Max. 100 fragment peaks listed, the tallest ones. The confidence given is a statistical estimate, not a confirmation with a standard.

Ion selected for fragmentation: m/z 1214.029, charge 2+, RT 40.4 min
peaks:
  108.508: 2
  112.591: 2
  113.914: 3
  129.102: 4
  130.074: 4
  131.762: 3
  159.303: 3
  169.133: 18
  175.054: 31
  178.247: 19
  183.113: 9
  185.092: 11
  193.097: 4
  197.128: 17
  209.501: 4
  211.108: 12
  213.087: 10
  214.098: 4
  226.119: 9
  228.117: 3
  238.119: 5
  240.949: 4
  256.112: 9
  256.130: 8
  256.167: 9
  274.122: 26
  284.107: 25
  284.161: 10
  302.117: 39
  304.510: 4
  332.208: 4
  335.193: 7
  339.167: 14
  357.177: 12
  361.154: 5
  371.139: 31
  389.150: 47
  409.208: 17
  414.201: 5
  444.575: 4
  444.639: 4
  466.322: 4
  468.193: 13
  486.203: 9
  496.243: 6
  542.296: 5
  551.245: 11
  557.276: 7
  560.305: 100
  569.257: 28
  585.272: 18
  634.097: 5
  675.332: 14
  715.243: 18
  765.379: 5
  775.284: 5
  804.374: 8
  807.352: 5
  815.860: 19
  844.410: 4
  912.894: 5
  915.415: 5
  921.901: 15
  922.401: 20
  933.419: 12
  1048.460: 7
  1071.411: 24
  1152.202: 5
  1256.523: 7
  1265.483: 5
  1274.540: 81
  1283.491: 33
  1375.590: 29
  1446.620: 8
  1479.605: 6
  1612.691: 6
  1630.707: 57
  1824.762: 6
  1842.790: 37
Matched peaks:
m/z 335.193: y3 +STK
m/z 560.305: y5 +PQ
m/z 675.332: y6 +D
m/z 804.374: y7 +E
m/z 933.419: y8 +E
m/z 1274.540: y11 +PED
m/z 1375.590: y12 +T
m/z 1446.620: y13 +A
m/z 1630.707: y15 +PS
m/z 815.860: y15^2
m/z 1842.790: y17 +PD
m/z 921.901: y17^2
m/z 302.117: b2 +[Acetyl]-C[Carbamidomethyl]V
m/z 389.150: b3 +S
m/z 486.203: b4 +P
m/z 585.272: b5 +V
m/z 129.102: y1-H2O
m/z 542.296: y5-H2O
m/z 915.415: y8-H2O
m/z 1256.523: y11-H2O
m/z 1612.691: y15-H2O
m/z 807.352: y15-NH3^2
m/z 912.894: y17-H2O^2
m/z 284.107: b2-H2O
m/z 371.139: b3-H2O
m/z 468.193: b4-H2O
m/z 175.054: a1
m/z 274.122: a2
m/z 361.154: a3
m/z 557.276: a5
m/z 169.133: int. PV-CO
m/z 185.092: int. SP
m/z 197.128: int. PV
m/z 213.087: int. PD
m/z 226.119: int. PQ
m/z 238.119: int. PSA-H2O
m/z 256.130: int. PSA
m/z 284.161: int. VSP
m/z 357.177: int. PSAT
m/z 409.208: int. PVPD
m/z 414.201: int. PQST
m/z 569.257: int. PDPSAT
m/z 715.243: int. PEDEED
m/z 922.401: y17^2+i
Putative peptide: [Acetyl]-C[Carbamidomethyl]VSPVPDPSATPEDEEDPQSTK
Chance of being right: 0.90
Not ruled out: none
Chemical formula: C100H155N25O43S
Monoisotopic mass: 2426.0431 Da
Bond coverage: 13 of 21
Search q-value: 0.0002
Order taken from the database: C1-V2, P6-D7, P8-S9, P12-D14, P18-Q19, S20-K22

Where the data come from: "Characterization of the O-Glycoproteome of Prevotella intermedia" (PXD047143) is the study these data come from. Biological source: Prevotella intermedia ATCC 25611 = DSM 20706. Conditions of this sample: strain: ATCC 25611. For digestion, trypsin was used. The mass spectrometer was Orbitrap Fusion Lumos.